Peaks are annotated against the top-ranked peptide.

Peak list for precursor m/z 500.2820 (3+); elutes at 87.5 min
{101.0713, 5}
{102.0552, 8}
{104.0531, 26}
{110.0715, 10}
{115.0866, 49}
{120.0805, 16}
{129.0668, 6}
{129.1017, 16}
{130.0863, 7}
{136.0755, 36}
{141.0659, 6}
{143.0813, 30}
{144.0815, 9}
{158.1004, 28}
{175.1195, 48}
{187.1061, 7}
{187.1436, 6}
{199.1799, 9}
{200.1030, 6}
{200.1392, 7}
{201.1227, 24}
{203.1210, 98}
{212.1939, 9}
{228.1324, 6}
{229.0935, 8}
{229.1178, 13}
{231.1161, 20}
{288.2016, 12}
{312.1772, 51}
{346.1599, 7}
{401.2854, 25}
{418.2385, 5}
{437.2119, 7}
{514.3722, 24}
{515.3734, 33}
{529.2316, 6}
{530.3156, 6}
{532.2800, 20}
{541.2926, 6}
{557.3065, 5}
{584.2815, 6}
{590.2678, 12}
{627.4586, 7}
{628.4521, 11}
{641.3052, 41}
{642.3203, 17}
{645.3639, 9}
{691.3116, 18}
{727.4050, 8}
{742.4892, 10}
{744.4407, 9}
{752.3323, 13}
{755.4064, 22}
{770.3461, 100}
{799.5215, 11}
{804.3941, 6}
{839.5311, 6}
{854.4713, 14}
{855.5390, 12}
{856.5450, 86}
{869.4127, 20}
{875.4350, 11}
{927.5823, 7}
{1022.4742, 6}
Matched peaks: {"175.1195": "y1", "418.2385": "y4", "532.2800": "y5", "645.3639": "y6", "744.4407": "y7", "529.2316": "b4", "642.3203": "b5", "755.4064": "b6", "854.4713": "b7", "727.4050": "y7-NH3", "101.0713": "immonium Q", "102.0552": "immonium E"}
Peptide call: RQDELIVLNVSGR, 90%
Modifications: none
Chemical formula: C63H111N21O21
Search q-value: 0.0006
Protein: A-type voltage-gated potassium channel KCND3 (Kcnd3, Q9Z0V1)
Position in protein: 37-49
Taxon: Mus musculus
Observed mass: 1497.824 Da
Residues the ladder does not order: R1-E4, V10-G12
Looks chimeric with: AAGGNLLILR/2 at m/z 499.31, with b2 143.0813, b3 200.1030, y2 288.2016, y3 401.2854, y4 514.3722, y5 627.4586, y8 855.5390

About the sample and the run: Source species: Mus musculus. Recorded for this sample: genotype: wild type; material: forebrain; extract: integral membrane fraction (carbonate-extracted); time: adult. Proteolysis was carried out with trypsin.